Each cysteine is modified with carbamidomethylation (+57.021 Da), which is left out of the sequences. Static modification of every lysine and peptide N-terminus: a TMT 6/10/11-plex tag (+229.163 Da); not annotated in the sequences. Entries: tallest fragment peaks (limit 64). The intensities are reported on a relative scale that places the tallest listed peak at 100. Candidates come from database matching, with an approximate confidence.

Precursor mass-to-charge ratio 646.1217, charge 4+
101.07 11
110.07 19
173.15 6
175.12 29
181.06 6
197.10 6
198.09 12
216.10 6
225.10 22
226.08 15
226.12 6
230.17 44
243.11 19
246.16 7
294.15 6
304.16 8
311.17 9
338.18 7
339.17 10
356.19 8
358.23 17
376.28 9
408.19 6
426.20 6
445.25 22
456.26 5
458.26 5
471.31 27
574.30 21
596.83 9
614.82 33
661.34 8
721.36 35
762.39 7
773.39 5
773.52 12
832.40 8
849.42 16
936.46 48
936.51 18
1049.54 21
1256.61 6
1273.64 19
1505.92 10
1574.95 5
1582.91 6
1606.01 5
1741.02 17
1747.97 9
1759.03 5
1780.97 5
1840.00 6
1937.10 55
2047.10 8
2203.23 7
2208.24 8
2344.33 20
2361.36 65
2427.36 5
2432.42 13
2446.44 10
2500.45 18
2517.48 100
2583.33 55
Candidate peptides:
1. NNM[Oxidation]QSGVNNTKKWK: 60%
Assignments: cleaved tag 230.17 | imm(Q) 101.07 | y1 376.28 | b2 458.26 | y7 1606.01

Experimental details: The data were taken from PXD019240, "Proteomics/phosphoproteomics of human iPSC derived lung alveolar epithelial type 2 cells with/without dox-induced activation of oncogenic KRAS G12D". The sample was sourced from Homo sapiens. Sample details: strain: iPSC line with NKX2-1 GFP and SFTPC tdTomato reporters; material: iPSC-derived alveolar epithelial type 2 cells; genotype: doxycycline-inducible KRAS G12D in AAVS1; extract: whole proteome; tmt mix: doxycycline vs vehicle. For digestion, trypsin was used. The spectra were recorded on Q Exactive HF-X. Fragments with a clear isotope pattern were recalculated as singly charged ions.